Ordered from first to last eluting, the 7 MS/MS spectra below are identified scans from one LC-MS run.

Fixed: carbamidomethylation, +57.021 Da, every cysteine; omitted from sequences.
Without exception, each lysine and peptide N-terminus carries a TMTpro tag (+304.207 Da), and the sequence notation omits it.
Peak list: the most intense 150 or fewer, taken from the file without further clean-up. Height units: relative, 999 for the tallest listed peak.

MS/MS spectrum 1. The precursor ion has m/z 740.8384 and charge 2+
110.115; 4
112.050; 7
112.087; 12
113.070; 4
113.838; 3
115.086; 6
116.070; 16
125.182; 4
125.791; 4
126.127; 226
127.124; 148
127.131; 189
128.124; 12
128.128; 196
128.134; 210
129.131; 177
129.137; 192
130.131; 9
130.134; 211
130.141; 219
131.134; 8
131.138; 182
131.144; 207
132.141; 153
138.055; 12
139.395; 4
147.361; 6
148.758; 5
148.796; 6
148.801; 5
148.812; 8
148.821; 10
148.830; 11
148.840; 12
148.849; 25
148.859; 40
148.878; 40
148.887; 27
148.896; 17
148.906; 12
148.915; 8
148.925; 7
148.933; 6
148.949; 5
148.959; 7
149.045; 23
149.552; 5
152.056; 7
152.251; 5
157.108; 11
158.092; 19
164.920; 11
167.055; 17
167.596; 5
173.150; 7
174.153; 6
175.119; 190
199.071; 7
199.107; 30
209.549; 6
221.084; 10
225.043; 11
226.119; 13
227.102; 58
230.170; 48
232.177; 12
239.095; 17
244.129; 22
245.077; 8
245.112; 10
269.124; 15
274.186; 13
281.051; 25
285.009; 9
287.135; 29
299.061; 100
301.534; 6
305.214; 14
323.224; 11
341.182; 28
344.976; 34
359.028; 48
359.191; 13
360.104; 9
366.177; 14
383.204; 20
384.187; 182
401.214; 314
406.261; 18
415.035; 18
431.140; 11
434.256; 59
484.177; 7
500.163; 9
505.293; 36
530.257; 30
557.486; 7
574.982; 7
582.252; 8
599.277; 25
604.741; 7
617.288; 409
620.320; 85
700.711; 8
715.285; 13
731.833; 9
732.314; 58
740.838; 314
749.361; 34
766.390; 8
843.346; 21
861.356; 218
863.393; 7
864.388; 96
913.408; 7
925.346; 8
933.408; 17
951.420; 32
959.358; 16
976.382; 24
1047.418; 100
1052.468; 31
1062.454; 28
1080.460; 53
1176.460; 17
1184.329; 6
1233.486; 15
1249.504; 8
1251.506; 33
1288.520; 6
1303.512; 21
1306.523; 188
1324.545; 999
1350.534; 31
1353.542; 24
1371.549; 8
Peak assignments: 175.119 = y1 | 401.214 = y3 | 530.257 = y4 | 617.288 = y5 | 732.314 = y6 | 861.356 = y7 | 976.382 = y8 | 1047.418 = y9 | 434.256 = b1 | 505.293 = b2 | 620.320 = b3 | 749.361 = b4 | 864.388 = b5 | 951.420 = b6 | 1080.460 = b7 | 157.108 = y1-18 | 158.092 = y1-17 | 287.135 = y2-17 | 383.204 = y3-18 | 384.187 = y3-17 | 599.277 = y5-18 | 715.285 = y6-17 | 843.346 = y7-18 | 959.358 = y8-17 | 933.408 = b6-18 | 1062.454 = b7-18 | 406.261 = a1 | 1052.468 = a7 | 731.833 = precursor-18^2 | 740.838 = precursor^2 | 199.107 = internal EP-28 | 227.102 = internal EP | 245.077 = internal DE | 360.104 = internal DED | 431.140 = internal ADED | 112.087 = imm(R-17) | 305.214 = tag ion | 126.127 = reporter ion | 127.124 = reporter ion | 127.131 = reporter ion | 128.124 = reporter ion | 128.128 = reporter ion | 128.134 = reporter ion | 129.131 = reporter ion | 129.137 = reporter ion | 130.131 = reporter ion | 130.134 = reporter ion | 130.141 = reporter ion | 131.134 = reporter ion | 131.138 = reporter ion | 131.144 = reporter ion | 132.141 = reporter ion
Likeliest peptide: EADEDSEPER
Reliability: high, 99%
Elemental formula: C53[13C]7H94N14[15N]2O27; Calculated monoisotopic mass: 1479.6650 Da; Precursor error: -1.8 ppm; Source protein: Ubiquitin carboxyl-terminal hydrolase 39 (Usp39, Q3TIX9)

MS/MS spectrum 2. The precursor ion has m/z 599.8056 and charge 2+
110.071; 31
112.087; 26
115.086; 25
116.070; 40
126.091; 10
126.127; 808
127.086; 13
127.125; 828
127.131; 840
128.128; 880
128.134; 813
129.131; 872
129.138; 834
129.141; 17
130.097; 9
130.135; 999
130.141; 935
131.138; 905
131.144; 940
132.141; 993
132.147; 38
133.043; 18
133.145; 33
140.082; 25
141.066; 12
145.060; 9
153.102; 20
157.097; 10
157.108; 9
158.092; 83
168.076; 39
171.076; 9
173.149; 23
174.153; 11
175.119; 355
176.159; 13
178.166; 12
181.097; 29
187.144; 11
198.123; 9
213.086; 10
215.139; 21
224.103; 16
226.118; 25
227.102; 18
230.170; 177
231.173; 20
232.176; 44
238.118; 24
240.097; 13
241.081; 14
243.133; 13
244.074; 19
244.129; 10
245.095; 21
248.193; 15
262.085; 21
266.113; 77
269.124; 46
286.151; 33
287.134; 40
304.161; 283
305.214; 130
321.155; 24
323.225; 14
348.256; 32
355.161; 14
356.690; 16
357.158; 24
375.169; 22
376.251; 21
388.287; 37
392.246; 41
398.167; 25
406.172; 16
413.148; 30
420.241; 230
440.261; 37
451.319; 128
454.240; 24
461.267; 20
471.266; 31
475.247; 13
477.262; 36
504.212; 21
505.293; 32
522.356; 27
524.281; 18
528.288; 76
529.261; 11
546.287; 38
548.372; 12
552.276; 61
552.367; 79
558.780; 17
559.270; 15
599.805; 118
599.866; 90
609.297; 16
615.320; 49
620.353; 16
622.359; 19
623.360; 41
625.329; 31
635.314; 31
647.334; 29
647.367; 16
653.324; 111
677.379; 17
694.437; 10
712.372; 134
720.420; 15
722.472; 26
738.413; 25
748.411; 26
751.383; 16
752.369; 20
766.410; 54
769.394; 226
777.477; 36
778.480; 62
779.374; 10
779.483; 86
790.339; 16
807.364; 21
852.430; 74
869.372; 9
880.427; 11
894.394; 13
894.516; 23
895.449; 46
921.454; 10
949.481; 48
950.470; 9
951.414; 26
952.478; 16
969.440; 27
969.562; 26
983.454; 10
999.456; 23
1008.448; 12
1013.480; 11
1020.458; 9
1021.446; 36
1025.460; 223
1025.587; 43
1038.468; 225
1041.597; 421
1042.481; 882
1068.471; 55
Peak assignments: 175.119 = y1 | 304.161 = y2 | 546.287 = y4 | 647.334 = y5 | 807.364 = y6 | 392.246 = b1 | 552.276 = b2 | 653.324 = b3 | 766.410 = b4 | 895.449 = b5 | 157.108 = y1-18 | 158.092 = y1-17 | 286.151 = y2-18 | 287.134 = y2-17 | 529.261 = y4-17 | 790.339 = y6-17 | 635.314 = b3-18 | 524.281 = a2 | 625.329 = a3 | 738.413 = a4 | 599.805 = precursor^2 | 357.158 = internal CTL-18 | 375.169 = internal CTL | 504.212 = internal CTLE | 112.087 = imm(R-17) | 133.043 = imm(C(cam)) | 305.214 = tag ion | 126.127 = reporter ion | 127.125 = reporter ion | 127.131 = reporter ion | 128.128 = reporter ion | 128.134 = reporter ion | 129.131 = reporter ion | 129.138 = reporter ion | 129.141 = reporter ion | 130.135 = reporter ion | 130.141 = reporter ion | 131.138 = reporter ion | 131.144 = reporter ion | 132.141 = reporter ion | 132.147 = reporter ion | 133.145 = reporter ion
Likeliest peptide: SCTLEER
Reliability: high, 99%
Elemental formula: C42[13C]7H84N12[15N]2O18S; Calculated monoisotopic mass: 1197.5984 Da; Precursor error: -1.5 ppm; Source protein: Phosphomannomutase 1 (Pmm1, O35621)

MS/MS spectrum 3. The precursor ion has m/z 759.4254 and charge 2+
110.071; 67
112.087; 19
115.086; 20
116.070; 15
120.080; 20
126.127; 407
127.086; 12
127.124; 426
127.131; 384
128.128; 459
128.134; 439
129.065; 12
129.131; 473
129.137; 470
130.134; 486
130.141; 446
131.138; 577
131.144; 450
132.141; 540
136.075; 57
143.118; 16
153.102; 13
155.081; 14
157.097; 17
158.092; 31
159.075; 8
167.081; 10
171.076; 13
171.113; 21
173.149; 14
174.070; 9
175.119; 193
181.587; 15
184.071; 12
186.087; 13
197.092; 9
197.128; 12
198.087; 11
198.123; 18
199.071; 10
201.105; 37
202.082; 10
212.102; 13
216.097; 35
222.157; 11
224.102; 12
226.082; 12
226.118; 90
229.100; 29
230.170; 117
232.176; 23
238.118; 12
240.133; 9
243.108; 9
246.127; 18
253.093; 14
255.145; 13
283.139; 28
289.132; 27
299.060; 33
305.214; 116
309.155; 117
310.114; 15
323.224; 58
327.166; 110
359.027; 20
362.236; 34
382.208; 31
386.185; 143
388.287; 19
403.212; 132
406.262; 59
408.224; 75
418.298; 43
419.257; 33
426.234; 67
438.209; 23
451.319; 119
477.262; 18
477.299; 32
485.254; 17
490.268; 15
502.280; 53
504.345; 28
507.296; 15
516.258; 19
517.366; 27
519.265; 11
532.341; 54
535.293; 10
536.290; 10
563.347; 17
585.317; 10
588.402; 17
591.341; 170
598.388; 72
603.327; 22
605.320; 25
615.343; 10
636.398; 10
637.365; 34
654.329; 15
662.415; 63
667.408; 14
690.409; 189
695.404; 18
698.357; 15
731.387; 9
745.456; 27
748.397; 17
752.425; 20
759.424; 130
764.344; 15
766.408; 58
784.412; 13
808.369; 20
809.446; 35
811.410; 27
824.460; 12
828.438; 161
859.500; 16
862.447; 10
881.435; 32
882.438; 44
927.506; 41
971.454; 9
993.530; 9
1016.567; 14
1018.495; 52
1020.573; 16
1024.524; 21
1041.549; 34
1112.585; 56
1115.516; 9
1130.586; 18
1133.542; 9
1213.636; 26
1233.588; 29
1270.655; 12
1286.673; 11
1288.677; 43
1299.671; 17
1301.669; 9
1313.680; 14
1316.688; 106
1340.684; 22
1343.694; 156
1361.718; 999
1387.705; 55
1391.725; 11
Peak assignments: 175.119 = y1 | 403.212 = y3 | 502.280 = y4 | 603.327 = y5 | 731.387 = y6 | 828.438 = y7 | 927.506 = y8 | 1041.549 = y9 | 1112.585 = y10 | 406.262 = b1 | 477.299 = b2 | 591.341 = b3 | 690.409 = b4 | 1016.567 = b7 | 158.092 = y1-17 | 289.132 = y2-17 | 386.185 = y3-17 | 485.254 = y4-17 | 585.317 = y5-18 | 811.410 = y7-17 | 1024.524 = y9-17 | 563.347 = a3 | 662.415 = a4 | 759.424 = precursor^2 | 309.155 = internal PQT-18 | 327.166 = internal PQT | 382.208 = internal ANVP | 426.234 = internal VPQT | 654.329 = internal PQTVPM | 112.087 = imm(R-17) | 305.214 = tag ion | 126.127 = reporter ion | 127.124 = reporter ion | 127.131 = reporter ion | 128.128 = reporter ion | 128.134 = reporter ion | 129.131 = reporter ion | 129.137 = reporter ion | 130.134 = reporter ion | 130.141 = reporter ion | 131.138 = reporter ion | 131.144 = reporter ion | 132.141 = reporter ion
Likeliest peptide: TANVPQTVPMR
Reliability: high, 99%
Elemental formula: C59[13C]7H113N17[15N]2O19S; Calculated monoisotopic mass: 1516.8356 Da; Precursor error: +0.4 ppm; Source protein: Transcriptional coactivator YAP1 (Yap1, P46938)

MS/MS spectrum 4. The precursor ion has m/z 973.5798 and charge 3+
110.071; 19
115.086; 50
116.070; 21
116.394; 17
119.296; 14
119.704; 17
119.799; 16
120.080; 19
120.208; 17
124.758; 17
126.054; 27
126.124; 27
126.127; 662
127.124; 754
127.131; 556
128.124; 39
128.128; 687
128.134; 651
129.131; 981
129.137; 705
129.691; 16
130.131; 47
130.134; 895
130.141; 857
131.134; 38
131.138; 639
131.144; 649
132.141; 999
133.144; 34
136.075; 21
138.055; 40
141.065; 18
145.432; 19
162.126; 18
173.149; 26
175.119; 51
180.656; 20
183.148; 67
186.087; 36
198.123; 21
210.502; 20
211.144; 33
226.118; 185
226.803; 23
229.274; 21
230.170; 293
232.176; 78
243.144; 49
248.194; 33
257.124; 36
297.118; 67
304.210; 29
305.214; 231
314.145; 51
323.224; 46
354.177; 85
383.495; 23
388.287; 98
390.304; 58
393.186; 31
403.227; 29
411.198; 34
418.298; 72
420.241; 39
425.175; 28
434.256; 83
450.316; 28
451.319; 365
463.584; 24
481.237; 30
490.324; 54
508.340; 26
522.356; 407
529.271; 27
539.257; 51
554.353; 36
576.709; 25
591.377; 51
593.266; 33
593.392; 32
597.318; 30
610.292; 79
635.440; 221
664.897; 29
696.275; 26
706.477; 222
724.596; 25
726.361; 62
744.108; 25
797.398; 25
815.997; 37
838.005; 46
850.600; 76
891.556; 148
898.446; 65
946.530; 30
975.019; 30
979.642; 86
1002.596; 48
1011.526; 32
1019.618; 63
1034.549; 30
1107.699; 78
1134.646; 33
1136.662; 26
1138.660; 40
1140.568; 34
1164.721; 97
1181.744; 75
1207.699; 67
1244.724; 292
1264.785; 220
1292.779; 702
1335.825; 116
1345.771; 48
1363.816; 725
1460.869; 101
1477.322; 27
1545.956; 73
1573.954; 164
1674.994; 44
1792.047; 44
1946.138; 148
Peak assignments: 451.319 = y1 | 522.356 = y2 | 635.440 = y3 | 706.477 = y4 | 891.556 = y6 | 1019.618 = y7 | 1244.724 = y9 | 1345.771 = y10 | 418.298 = b1 | 850.600 = b2 | 979.642 = b3 | 490.324 = b3^2 | 1107.699 = b4 | 554.353 = b4^2 | 1164.721 = b5 | 1292.779 = b6 | 1363.816 = b7 | 1460.869 = b8 | 1573.954 = b9 | 1674.994 = b10 | 838.005 = b10^2 | 1002.596 = y7-17 | 390.304 = a1 | 1264.785 = a6 | 1335.825 = a7 | 1545.956 = a9 | 183.148 = internal PI-28 | 186.087 = internal QG | 198.123 = internal PQ-28 | 211.144 = internal PI | 226.118 = internal PQ | 257.124 = internal QQ | 314.145 = internal QGQ | 354.177 = internal PQQ | 411.198 = internal PQQG | 539.257 = internal PQQGQ | 610.292 = internal PQQGQA | 305.214 = tag ion | 126.124 = reporter ion | 126.127 = reporter ion | 127.124 = reporter ion | 127.131 = reporter ion | 128.124 = reporter ion | 128.128 = reporter ion | 128.134 = reporter ion | 129.131 = reporter ion | 129.137 = reporter ion | 130.131 = reporter ion | 130.134 = reporter ion | 130.141 = reporter ion | 131.134 = reporter ion | 131.138 = reporter ion | 131.144 = reporter ion | 132.141 = reporter ion | 133.144 = reporter ion
Likeliest peptide: LKEQGQAPITPQQGQALAK
Reliability: high, 99%
Elemental formula: C111[13C]21H223N29[15N]6O37; Calculated monoisotopic mass: 2917.7171 Da; Precursor error: +0.2 ppm; Source protein: Rho-related GTP-binding protein RhoG (Rhog, P84096)

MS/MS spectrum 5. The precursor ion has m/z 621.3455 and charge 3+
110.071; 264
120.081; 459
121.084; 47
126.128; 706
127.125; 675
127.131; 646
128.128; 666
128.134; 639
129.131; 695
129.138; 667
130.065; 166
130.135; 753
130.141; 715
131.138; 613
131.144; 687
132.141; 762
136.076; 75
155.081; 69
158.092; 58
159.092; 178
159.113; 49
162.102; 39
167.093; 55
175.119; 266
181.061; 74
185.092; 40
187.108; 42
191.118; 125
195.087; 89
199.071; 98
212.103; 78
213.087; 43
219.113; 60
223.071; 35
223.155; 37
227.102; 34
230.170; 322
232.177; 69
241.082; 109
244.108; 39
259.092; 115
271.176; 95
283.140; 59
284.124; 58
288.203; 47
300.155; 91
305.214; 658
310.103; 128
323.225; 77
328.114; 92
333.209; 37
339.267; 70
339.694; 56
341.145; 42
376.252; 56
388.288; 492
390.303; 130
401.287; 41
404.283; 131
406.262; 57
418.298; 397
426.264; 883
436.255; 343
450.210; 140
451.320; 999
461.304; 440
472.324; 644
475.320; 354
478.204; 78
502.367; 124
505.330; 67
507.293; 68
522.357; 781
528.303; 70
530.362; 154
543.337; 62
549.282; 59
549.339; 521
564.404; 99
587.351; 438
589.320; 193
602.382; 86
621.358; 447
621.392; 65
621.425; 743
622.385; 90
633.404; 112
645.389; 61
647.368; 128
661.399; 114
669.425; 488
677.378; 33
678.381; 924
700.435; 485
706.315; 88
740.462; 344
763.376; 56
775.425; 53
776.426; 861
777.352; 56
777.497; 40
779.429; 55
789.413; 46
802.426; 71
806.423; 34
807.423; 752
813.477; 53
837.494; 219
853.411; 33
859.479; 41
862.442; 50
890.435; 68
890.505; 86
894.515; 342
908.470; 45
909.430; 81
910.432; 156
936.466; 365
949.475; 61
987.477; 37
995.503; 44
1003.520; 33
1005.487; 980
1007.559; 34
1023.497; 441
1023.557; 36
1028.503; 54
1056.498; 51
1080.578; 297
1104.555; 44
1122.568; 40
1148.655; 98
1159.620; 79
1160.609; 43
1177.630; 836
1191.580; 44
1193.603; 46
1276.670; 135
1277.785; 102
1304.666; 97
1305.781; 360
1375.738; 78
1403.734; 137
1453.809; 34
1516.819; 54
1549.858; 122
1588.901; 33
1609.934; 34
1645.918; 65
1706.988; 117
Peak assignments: 451.320 = y1 | 522.357 = y2 | 669.425 = y3 | 740.462 = y4 | 528.303 = y7^2 | 436.255 = b1 | 549.339 = b2 | 678.381 = b3 | 807.423 = b4 | 936.466 = b5 | 1023.497 = b6 | 1122.568 = b7 | 1193.603 = b8 | 505.330 = y2-17 | 789.413 = b4-18 | 1005.487 = b6-18 | 1104.555 = b7-18 | 779.429 = a4 | 908.470 = a5 | 995.503 = a6 | 120.081 = imm(F) | 305.214 = tag ion | 126.128 = reporter ion | 127.125 = reporter ion | 127.131 = reporter ion | 128.128 = reporter ion | 128.134 = reporter ion | 129.131 = reporter ion | 129.138 = reporter ion | 130.135 = reporter ion | 130.141 = reporter ion | 131.138 = reporter ion | 131.144 = reporter ion | 132.141 = reporter ion | 121.084 = imm(F)+i
Likeliest peptide: MLEEESVAFAK
Reliability: high, 99%
Elemental formula: C71[13C]14H138N14[15N]4O25S; Calculated monoisotopic mass: 1861.0152 Da; Precursor error: -0.3 ppm; Source protein: Septin-10 (Septin10, Q8C650)
Likely also present: LGWDPKPGEGHLDALLR [z=4] - 175.119 = y1 | 288.203 = y2 | 401.287 = y3 | 472.324 = y4 | 475.320 = b2 | 587.351 = y5 | 661.399 = b3 | 700.435 = y6 | 776.426 = b4 | 837.494 = y7 | 894.515 = y8 | 1023.557 = y9 | 1080.578 = y10 | 1177.630 = y11 | 1305.781 = b6 | 1588.901 = b9 | 1609.934 = y12 | 1645.918 = b10 | 1706.988 = y13

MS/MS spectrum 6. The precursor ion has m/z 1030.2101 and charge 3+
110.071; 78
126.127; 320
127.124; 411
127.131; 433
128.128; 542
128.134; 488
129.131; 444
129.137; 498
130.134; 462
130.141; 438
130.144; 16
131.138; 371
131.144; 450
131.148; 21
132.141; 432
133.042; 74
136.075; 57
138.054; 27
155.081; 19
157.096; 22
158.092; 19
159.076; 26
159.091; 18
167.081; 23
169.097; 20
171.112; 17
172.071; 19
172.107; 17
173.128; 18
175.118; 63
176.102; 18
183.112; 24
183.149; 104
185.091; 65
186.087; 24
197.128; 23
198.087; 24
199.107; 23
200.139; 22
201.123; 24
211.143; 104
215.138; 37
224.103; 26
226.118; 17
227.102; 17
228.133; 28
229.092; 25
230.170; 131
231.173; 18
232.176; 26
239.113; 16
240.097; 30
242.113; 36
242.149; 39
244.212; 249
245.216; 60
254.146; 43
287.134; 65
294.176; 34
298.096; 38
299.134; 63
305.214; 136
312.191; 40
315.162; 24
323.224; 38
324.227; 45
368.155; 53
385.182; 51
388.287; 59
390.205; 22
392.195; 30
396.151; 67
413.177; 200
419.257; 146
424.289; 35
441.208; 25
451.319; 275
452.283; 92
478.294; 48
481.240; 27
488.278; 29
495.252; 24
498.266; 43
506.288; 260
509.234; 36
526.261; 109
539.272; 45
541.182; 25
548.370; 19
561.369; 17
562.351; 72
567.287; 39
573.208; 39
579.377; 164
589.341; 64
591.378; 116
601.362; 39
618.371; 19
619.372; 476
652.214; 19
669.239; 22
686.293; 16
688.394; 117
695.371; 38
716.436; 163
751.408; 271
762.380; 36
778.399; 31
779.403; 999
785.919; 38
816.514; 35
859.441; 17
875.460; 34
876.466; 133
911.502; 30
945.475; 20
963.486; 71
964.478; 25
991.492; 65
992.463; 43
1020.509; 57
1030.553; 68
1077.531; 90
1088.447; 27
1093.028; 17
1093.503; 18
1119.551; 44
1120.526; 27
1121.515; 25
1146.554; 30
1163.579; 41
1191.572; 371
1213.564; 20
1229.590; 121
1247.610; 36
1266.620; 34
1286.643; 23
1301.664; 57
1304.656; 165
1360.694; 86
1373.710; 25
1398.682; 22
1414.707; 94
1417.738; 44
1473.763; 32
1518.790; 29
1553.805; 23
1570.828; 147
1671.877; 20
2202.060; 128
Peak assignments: 451.319 = y1 | 579.377 = y2 | 716.436 = y3 | 991.492 = y5 | 1119.551 = y6 | 1247.610 = y7 | 1360.694 = y8 | 1570.828 = y10 | 785.919 = y10^2 | 1671.877 = y11 | 419.257 = b1 | 506.288 = b2 | 619.372 = b3 | 779.403 = b4 | 963.486 = b6 | 1020.509 = b7 | 1077.531 = b8 | 1191.572 = b9 | 1304.656 = b10 | 1417.738 = b11 | 1518.790 = b12 | 561.369 = y2-18 | 562.351 = y2-17 | 1229.590 = y7-18 | 1553.805 = y10-17 | 488.278 = b2-18 | 601.362 = b3-18 | 762.380 = b4-17 | 945.475 = b6-18 | 1286.643 = b10-18 | 478.294 = a2 | 591.378 = a3 | 751.408 = a4 | 1163.579 = a9 | 157.096 = internal PS-28 | 167.081 = internal PS-18 | 171.112 = internal TP-28 | 172.071 = internal GN | 173.128 = internal SL-28 | 183.112 = internal SL-18 | 183.149 = internal PL-28 | 185.091 = internal PS | 197.128 = internal LT-18 | 199.107 = internal TP | 200.139 = internal NI-28 | 201.123 = internal SL | 211.143 = internal PL | 215.138 = internal LT | 224.103 = internal PSG-18 | 228.133 = internal NI | 229.092 = internal GGN | 242.113 = internal PSG | 242.149 = internal LQ | 298.096 = internal CH | 299.134 = internal PSGG | 312.191 = internal LTP | 324.227 = internal PLL | 413.177 = internal PSGGN | 452.283 = internal PLLQ | 526.261 = internal PSGGNI | 541.182 = internal QDCH | 695.371 = internal PLLQQD | 110.071 = imm(H) | 133.042 = imm(C(cam)) | 305.214 = tag ion | 126.127 = reporter ion | 127.124 = reporter ion | 127.131 = reporter ion | 128.128 = reporter ion | 128.134 = reporter ion | 129.131 = reporter ion | 129.137 = reporter ion | 130.134 = reporter ion | 130.141 = reporter ion | 130.144 = reporter ion | 131.138 = reporter ion | 131.144 = reporter ion | 131.148 = reporter ion | 132.141 = reporter ion
Likeliest peptide: NSLCPSGGNILTPLLQQDCHQK
Reliability: high, 99%
Elemental formula: C119[13C]14H220N34[15N]4O41S2; Calculated monoisotopic mass: 3087.6091 Da; Precursor error: -0.2 ppm; Source protein: CD81 antigen (Cd81, P35762)

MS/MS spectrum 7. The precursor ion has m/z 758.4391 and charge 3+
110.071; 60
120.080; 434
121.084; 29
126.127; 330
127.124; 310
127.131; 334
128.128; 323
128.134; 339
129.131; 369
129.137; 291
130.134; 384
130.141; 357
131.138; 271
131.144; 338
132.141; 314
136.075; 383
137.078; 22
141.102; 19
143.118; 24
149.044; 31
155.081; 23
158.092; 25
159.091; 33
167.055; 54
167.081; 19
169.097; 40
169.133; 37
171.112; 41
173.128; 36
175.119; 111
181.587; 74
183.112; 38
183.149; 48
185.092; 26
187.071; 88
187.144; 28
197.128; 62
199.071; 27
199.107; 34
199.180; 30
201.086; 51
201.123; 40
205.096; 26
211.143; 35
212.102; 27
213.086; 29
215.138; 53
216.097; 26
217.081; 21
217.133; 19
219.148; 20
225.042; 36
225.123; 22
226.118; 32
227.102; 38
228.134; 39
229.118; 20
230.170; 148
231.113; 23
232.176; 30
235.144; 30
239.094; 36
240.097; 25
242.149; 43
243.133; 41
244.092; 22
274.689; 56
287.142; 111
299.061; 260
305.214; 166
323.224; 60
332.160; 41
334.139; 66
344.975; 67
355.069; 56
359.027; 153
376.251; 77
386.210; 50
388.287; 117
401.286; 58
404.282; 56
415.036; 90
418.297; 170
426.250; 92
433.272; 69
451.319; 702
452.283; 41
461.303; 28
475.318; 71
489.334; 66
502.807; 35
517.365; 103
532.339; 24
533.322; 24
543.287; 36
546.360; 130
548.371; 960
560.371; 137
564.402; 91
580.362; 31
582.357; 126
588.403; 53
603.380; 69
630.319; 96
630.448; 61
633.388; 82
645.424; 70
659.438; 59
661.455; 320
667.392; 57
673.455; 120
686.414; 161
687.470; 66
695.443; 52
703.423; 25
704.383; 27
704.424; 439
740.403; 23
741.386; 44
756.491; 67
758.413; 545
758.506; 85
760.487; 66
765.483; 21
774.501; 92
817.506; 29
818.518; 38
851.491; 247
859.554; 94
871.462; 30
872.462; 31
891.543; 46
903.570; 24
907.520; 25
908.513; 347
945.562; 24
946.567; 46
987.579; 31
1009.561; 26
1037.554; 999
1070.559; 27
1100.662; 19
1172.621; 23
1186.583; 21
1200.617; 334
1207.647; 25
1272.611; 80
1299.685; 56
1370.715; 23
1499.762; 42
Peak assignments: 451.319 = y1 | 548.371 = y2 | 274.689 = y2^2 | 661.455 = y3 | 433.272 = b1 | 546.360 = b2 | 633.388 = b3 | 704.424 = b4 | 851.491 = b5 | 908.513 = b6 | 1037.554 = b7 | 1200.617 = b8 | 1299.685 = b9 | 1370.715 = b10 | 1499.762 = b11 | 686.414 = b4-18 | 1009.561 = a7 | 1172.621 = a8 | 143.118 = internal VA-28 | 171.112 = internal VA | 173.128 = internal LS-28 | 183.112 = internal LS-18 | 183.149 = internal LP-28 | 187.071 = internal GE | 201.086 = internal AE | 201.123 = internal LS | 205.096 = internal FG | 211.143 = internal LP | 215.138 = internal EI-28 | 225.123 = internal EI-18 | 243.133 = internal EI | 334.139 = internal FGE | 120.080 = imm(F) | 136.075 = imm(Y) | 305.214 = tag ion | 126.127 = reporter ion | 127.124 = reporter ion | 127.131 = reporter ion | 128.128 = reporter ion | 128.134 = reporter ion | 129.131 = reporter ion | 129.137 = reporter ion | 130.134 = reporter ion | 130.141 = reporter ion | 131.138 = reporter ion | 131.144 = reporter ion | 132.141 = reporter ion | 121.084 = imm(F)+i | 137.078 = imm(Y)+i
Likeliest peptide: QLSAFGEYVAEILPK
Reliability: high, 99%
Elemental formula: C94[13C]14H171N19[15N]4O29; Calculated monoisotopic mass: 2272.2964 Da; Precursor error: -0.4 ppm; Source protein: NADH dehydrogenase [ubiquinone] iron-sulfur protein 3, mitochondrial (Ndufs3, Q9DCT2)
Likely also present: AVQTLQMELQQIMK [z=3] - 475.318 = b2 | 582.357 = y2 | 603.380 = b3 | 695.443 = y3 | 817.506 = b5 | 945.562 = b6

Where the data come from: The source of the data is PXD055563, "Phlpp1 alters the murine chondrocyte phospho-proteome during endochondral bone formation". The material is from Mus musculus. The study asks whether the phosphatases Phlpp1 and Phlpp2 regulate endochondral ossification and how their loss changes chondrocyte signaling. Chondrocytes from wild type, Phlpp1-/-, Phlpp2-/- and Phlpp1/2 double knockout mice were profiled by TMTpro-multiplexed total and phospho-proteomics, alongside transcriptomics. Sample conditions: material: chondrocytes; extract: total protein (unenriched); fraction: 01. The protease here was trypsin. Instrument for these spectra: Orbitrap Fusion Lumos.